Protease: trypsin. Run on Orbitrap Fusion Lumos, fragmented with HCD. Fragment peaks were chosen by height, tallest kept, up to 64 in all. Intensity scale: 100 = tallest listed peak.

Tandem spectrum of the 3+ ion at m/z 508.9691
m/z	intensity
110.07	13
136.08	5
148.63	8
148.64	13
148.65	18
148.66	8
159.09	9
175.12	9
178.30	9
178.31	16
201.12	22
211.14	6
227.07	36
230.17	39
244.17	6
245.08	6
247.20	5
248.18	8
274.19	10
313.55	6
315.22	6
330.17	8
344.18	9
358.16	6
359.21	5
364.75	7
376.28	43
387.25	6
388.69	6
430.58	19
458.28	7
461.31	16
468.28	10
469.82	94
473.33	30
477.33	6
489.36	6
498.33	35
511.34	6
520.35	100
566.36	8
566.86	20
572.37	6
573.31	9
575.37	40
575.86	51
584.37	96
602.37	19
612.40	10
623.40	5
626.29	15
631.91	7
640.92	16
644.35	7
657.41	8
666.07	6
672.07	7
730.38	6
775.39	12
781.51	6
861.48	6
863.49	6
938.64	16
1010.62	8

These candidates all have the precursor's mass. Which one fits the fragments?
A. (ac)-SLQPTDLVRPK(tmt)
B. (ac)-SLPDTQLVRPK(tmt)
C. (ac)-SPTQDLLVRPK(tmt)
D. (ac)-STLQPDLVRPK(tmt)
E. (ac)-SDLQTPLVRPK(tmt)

Choice E ((ac)-SDLQTPLVRPK(tmt)).

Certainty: 0.99
Peak assignments:
* 376.28 = y1
* 473.33 = y2
* 315.22 = y3²⁺
* 364.75 = y4²⁺
* 938.64 = y6
* 469.82 = y6²⁺
* 520.35 = y7²⁺
* 584.37 = y8²⁺
* 640.92 = y9²⁺
* 245.08 = b2
* 358.16 = b3
* 612.40 = y3-NH3
* 461.31 = y6-NH3²⁺
* 511.34 = y7-H2O²⁺
* 575.37 = y8-H2O²⁺
* 575.86 = y8-NH3²⁺
* 631.91 = y9-H2O²⁺
* 227.07 = b2-H2O
* 330.17 = a3
* 211.14 = int. PL
* 230.17 = cleaved tag